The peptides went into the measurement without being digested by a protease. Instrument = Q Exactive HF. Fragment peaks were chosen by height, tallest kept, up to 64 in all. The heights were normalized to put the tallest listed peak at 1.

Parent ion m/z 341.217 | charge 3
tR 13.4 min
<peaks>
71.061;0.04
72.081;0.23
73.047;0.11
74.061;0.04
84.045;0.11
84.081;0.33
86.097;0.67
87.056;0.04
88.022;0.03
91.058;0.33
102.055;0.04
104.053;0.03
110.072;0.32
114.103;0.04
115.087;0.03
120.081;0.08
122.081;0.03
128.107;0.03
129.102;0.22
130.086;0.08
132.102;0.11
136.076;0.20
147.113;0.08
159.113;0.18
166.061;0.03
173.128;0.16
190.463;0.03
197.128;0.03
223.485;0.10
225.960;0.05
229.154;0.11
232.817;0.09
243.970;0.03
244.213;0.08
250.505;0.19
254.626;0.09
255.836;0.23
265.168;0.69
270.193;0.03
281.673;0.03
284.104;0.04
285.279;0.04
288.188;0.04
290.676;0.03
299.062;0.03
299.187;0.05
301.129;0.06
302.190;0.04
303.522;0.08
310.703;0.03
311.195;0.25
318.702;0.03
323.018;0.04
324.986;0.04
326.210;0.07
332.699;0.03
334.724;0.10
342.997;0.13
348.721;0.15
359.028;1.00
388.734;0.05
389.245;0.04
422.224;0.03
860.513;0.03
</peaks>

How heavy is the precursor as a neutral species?
Neutral mass = 3 × (m/z − 1.00728) = 1020.629 Da.

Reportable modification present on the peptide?
No modifications to list.

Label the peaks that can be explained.
y1 +L (132.102), y2 +P (229.154), y3 +P (326.210), b5^2+ (299.187), b6^2+ +V (348.721), b5-NH3^2+ (290.676), b7-NH3^2+ (388.734), Imm-V (72.081), Imm-L/I (86.097)

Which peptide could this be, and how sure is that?
* RRARGVPPL: probable

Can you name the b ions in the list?
b5 and b6.

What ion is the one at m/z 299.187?
m/z 299.187 represents b5^2+, namely the first 5 residues (RRARG), charge 2+.